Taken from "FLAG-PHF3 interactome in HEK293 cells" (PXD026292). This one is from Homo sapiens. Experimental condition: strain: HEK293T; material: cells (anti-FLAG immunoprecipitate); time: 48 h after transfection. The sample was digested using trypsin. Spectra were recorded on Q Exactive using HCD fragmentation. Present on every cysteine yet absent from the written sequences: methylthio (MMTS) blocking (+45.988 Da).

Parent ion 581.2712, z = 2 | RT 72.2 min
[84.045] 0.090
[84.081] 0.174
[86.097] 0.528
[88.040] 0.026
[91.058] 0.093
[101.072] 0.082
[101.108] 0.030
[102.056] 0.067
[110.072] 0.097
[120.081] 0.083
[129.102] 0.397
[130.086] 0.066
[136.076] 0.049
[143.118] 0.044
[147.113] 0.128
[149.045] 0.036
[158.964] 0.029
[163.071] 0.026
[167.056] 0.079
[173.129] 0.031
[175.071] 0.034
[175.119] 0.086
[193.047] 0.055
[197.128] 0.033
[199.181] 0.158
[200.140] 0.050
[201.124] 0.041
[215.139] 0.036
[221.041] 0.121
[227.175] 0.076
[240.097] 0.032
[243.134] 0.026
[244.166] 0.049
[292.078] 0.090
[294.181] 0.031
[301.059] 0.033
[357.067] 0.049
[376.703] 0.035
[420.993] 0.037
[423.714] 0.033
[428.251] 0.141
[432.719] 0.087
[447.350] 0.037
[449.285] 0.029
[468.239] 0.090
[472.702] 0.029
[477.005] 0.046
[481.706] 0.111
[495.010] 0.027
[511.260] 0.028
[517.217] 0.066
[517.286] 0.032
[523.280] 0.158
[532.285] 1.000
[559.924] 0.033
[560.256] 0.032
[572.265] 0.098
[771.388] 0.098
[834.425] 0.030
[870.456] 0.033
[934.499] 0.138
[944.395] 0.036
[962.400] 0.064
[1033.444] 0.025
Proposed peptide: CAAVDVEPPSK
Certainty: low, 55%
Peak annotations: 84.045 (immonium E-H2O) | 84.081 (immonium K-NH3) | 88.040 (immonium D) | 101.108 (immonium K) | 102.056 (immonium E) | 129.102 (y1-H2O) | 130.086 (y1-NH3) | 147.113 (y1) | 193.047 (a2) | 221.041 (b2) | 292.078 (b3) | 428.251 (y4) | 572.265 (parent-H2O^2) | 771.388 (y7) | 870.456 (y8)